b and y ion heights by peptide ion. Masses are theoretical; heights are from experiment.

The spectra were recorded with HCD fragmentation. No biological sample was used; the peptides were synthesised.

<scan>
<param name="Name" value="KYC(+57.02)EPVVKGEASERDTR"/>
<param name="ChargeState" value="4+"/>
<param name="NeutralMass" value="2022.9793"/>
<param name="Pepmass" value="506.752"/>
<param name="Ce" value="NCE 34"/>
<mz>175.119 274.151 276.167 291.123 292.166 339.649 383.527 391.194 416.549 417.707 449.572 452.196 481.923 510.739 547.295 574.786 578.281 581.239 583.614 624.321 632.635 673.855 678.292 722.381 777.360 786.902 866.918 876.428</mz>
<intensity>7 4 100 1 2 2 9 2 6 9 1 3 28 69 1 53 14 26 6 42 13 7 5 39 13 10 4 5</intensity>
<label>"y1" "y4++" "y2" "b4++" "b2" "b5++" "y10+++" "y3" "y11+++" "y7++" "y12+++" "b3" "y13+++" "y9++" "y4" "y10++" "y15+++" "b4" "b15+++" "y11++" "y16+++" "y12++" "b5" "y13++" "b6" "y14++" "y15++" "b7"</label>
</scan>

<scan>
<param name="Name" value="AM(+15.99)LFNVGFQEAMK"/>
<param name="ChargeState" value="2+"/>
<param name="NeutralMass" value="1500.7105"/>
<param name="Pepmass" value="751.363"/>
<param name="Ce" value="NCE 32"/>
<mz>147.113 219.080 278.153 332.164 349.190 478.233 479.232 512.250 593.275 606.292 692.344 753.360 810.381 909.450 1023.493 1024.492 1153.535 1170.561 1224.572 1283.645</mz>
<intensity>20 100 15 51 17 16 7 5 4 16 6 18 81 29 43 9 4 37 2 28</intensity>
<label>"y1" "b2" "y2" "b3" "y3" "y4" "b4" "y9++" "b5" "y5" "b6" "y6" "y7" "y8" "y9" "b9" "b10" "y10" "b11" "y11"</label>
</scan>

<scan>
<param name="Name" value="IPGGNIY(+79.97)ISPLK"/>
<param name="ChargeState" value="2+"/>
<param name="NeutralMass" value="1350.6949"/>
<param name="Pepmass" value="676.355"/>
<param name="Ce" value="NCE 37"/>
<mz>147.113 211.144 260.197 268.166 325.187 357.250 439.230 444.282 457.243 552.314 557.366 619.813 795.344 800.395 908.428 913.479 995.460 1027.522 1084.544 1092.513 1141.565 1238.618</mz>
<intensity>56 24 19 3 3 100 33 70 4 8 23 98 25 39 3 16 3 8 15 5 49 9</intensity>
<label>"y1" "b2" "y2" "b3" "b4" "y3" "b5" "y4" "y7++" "b6" "y5" "y11++" "b7" "y6" "b8" "y7" "b9" "y8" "y9" "b10" "y10" "y11"</label>
</scan>

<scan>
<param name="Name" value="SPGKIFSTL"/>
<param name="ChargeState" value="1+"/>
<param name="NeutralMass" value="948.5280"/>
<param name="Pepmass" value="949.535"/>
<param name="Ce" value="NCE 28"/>
<mz>185.092 242.114 370.208 483.293 630.361 708.429 717.393 765.451 818.441 862.503</mz>
<intensity>8 6 63 100 71 7 38 15 37 7</intensity>
<label>"b2" "b3" "b4" "b5" "b6" "y6" "b7" "y7" "b8" "y8"</label>
</scan>

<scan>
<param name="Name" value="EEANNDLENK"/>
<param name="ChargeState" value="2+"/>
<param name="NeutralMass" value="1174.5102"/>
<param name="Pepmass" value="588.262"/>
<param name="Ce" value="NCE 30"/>
<mz>147.113 259.092 261.156 330.130 390.198 423.701 459.220 503.282 618.309 732.352 917.432</mz>
<intensity>25 52 81 6 46 5 9 42 49 71 100</intensity>
<label>"y1" "b2" "y2" "b3" "y3" "y7++" "y8++" "y4" "y5" "y6" "y8"</label>
</scan>

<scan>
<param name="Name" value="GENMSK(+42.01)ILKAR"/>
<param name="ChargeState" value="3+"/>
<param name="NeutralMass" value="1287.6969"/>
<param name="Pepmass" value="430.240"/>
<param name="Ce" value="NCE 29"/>
<mz>175.119 187.071 187.629 244.171 246.156 300.713 301.114 374.251 385.766 429.282 487.335 494.802 551.824 557.800 600.419 770.525 857.557</mz>
<intensity>12 48 1 6 18 4 11 32 34 100 60 66 88 2 57 22 52</intensity>
<label>"y1" "b2" "y3++" "y4++" "y2" "y5++" "b3" "y3" "y6++" "y7++" "y4" "y8++" "y9++" "b10++" "y5" "y6" "y7"</label>
</scan>

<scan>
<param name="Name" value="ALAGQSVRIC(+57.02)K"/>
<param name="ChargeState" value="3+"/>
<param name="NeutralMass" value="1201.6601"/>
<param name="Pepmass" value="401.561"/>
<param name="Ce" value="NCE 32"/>
<mz>147.113 185.128 256.166 307.143 381.718 420.228 445.747 474.258 509.777 566.319 576.329 675.397 762.429 890.488 947.509 1018.546</mz>
<intensity>19 45 2 27 9 8 17 72 94 3 22 27 100 16 15 3</intensity>
<label>"y1" "b2" "b3" "y2" "y6++" "y3" "y7++" "y8++" "y9++" "y10++" "y4" "y5" "y6" "y7" "y8" "y9"</label>
</scan>

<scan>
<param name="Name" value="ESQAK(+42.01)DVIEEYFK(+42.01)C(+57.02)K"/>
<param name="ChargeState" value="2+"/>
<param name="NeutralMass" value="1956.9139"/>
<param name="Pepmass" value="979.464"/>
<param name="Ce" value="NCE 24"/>
<mz>307.143 345.140 416.178 477.249 586.283 624.317 701.310 771.879 787.381 800.378 871.427 913.463 916.423 1045.466 1158.550 1171.548 1257.618 1334.611 1372.645 1542.751 1613.788</mz>
<intensity>30 7 17 25 23 35 19 4 31 34 14 16 40 98 100 5 34 12 87 28 20</intensity>
<label>"y2" "b3" "b4" "y3" "b5" "y4" "b6" "y11++" "y5" "b7" "y13++" "b8" "y6" "y7" "y8" "b10" "y9" "b11" "y10" "y11" "y12"</label>
</scan>

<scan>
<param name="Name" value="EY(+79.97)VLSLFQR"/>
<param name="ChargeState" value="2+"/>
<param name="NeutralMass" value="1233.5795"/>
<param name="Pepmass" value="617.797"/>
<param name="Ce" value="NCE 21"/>
<mz>175.119 303.178 373.080 450.246 472.148 563.330 585.232 650.362 672.264 763.446 785.348 862.515 932.417 1060.475</mz>
<intensity>10 21 13 70 17 35 15 100 4 39 4 20 2 2</intensity>
<label>"y1" "y2" "b2" "y3" "b3" "y4" "b4" "y5" "b5" "y6" "b6" "y7" "b7" "b8"</label>
</scan>

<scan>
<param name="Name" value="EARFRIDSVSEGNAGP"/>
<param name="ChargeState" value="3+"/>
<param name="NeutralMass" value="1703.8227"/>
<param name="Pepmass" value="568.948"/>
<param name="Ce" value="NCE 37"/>
<mz>116.071 173.092 244.129 330.682 357.188 444.738 488.254 537.788 581.304 645.826 674.336 674.828 731.358 752.879 766.876 795.387 888.469</mz>
<intensity>100 64 3 3 3 39 5 6 9 17 30 26 86 36 11 15 4</intensity>
<label>"y1" "y2" "y3" "b5++" "b3" "b7++" "b8++" "b9++" "b10++" "b11++" "b12++" "y13++" "b13++" "y14++" "b14++" "b15++" "b7"</label>
</scan>

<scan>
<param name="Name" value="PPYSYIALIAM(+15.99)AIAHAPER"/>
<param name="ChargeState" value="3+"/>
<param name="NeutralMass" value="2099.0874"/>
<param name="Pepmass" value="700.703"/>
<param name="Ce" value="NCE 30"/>
<mz>175.119 195.113 305.159 340.677 358.176 397.219 401.214 432.738 445.208 472.251 506.256 541.774 598.316 608.271 609.310 654.858 680.347 690.377 721.356 746.919 792.393 793.432 814.929 828.451 850.447 864.469 871.967 905.477 953.498 1002.025 1011.504 1018.561 1082.541 1089.598 1195.625 1307.670 1308.709</mz>
<intensity>23 3 29 20 12 8 45 11 8 45 8 20 12 9 75 13 100 16 18 12 41 46 13 7 9 38 22 69 13 14 19 48 21 18 3 7 6</intensity>
<label>"y1" "b2" "y5++" "y6++" "b3" "y7++" "y3" "y8++" "b4" "y4" "y9++" "y10++" "y11++" "b5" "y5" "y12++" "y6" "y13++" "b6" "y14++" "b7" "y7" "b15++" "y15++" "b16++" "y8" "y16++" "b8" "y17++" "y18++" "y9" "b9" "y10" "b10" "y11" "b12" "y12"</label>
</scan>